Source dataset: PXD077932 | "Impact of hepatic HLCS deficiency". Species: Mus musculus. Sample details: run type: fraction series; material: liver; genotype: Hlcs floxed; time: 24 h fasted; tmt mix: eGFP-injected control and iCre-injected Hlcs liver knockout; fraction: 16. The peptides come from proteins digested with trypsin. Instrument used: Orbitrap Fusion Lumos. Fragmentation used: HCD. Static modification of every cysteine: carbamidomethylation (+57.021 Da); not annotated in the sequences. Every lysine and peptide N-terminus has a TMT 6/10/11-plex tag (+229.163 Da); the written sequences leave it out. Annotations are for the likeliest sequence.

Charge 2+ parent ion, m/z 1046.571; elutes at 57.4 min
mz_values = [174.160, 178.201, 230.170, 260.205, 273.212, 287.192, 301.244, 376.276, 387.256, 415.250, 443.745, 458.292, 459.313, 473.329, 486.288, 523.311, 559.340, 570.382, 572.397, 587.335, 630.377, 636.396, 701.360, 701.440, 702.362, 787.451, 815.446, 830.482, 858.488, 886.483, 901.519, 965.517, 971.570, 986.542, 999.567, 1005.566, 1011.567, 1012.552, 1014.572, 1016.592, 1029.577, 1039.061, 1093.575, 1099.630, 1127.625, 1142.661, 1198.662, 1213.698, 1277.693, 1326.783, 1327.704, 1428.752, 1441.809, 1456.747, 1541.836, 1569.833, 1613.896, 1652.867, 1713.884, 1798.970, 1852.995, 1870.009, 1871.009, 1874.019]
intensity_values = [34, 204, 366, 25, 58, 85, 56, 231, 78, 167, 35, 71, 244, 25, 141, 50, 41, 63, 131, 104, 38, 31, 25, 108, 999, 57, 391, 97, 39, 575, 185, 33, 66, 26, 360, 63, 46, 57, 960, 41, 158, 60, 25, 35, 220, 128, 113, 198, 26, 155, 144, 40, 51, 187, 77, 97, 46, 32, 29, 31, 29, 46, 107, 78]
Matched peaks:
- y1 +K, 376.276
- y2 +M(ox), 523.311
- y3 +I, 636.396
- y6 +AEE, 965.517
- y7 +Q, 1093.575
- y9 +AI, 1277.693
- b1 +G, 287.192
- b2 +Q, 415.250
- b3 +A, 486.288
- b4 +T, 587.335
- b5 +D, 702.362
- b6 +I, 815.446
- b7 +A, 886.483
- b8 +I, 999.567
- b9 +Q, 1127.625
- b10 +A, 1198.662
- b11 +E, 1327.704
- b12 +E, 1456.747
- b13 +I, 1569.833
- y2-CH4SO, 459.313
- y3-CH4SO, 572.397
- y4-CH4SO, 701.440
- y5-CH4SO, 830.482
- y6-CH4SO, 901.519
- y7-CH4SO, 1029.577
- y8-CH4SO, 1142.661
- y9-CH4SO, 1213.698
- y10-CH4SO, 1326.783
- y11-CH4SO, 1441.809
- y13-CH4SO, 1613.896
- b14-CH4SO, 1652.867
- a2, 387.256
- a3, 458.292
- a4, 559.340
- a6, 787.451
- a7, 858.488
- a8, 971.570
- a9, 1099.630
- a12, 1428.752
- a13, 1541.836
- p-CH4SO++, 1014.572
- whole tag, 230.170
Proposed peptide: GQATDIAIQAEEIM(ox)K
Est. probability: 99%
Chemical formula: C84[13C]8H156N20[15N]2O30S
Cleavages seen: 14 of 14
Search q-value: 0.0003
Protein match: ATP-dependent Clp protease proteolytic subunit, mitochondrial (Clpp, O88696)
Protein positions: 182-196
Taxon: Mus musculus
Measured neutral mass: 2091.127 Da